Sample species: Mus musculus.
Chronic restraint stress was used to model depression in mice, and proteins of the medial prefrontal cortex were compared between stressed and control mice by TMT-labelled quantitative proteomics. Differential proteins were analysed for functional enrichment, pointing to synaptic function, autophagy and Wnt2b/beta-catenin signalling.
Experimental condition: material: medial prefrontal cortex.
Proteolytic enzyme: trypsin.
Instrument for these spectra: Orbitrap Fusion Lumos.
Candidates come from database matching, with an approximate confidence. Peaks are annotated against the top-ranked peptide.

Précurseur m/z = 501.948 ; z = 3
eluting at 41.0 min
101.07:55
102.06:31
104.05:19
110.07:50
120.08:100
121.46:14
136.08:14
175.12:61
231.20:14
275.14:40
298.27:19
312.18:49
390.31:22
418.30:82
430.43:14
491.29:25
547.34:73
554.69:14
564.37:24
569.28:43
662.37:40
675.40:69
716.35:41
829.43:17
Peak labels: 175.12 is y_1 +R | 312.18 is y_2 +H | 569.28 is y_4 +QE | 716.35 is y_5 +F | 829.43 is y_6 +L | 418.30 is b_1 +[TMTpro]-L | 547.34 is b_2 +E | 675.40 is b_3 +Q | 390.31 is a_1 | 101.07 is imm Q | 102.06 is imm E | 110.07 is imm H | 120.08 is imm F
Leading candidate: [TMTpro]-LEQLFQEHR, probability 0.99
Modified residues: a TMTpro tag on the N-terminus | Chemical formula: C61[13C]7H107N17[15N]2O19 | Monoisotopic mass: 1502.8166 Da | Organism: Mus musculus | Neutral mass: 1502.822 Da | Residues the ladder does not order: Q6-E7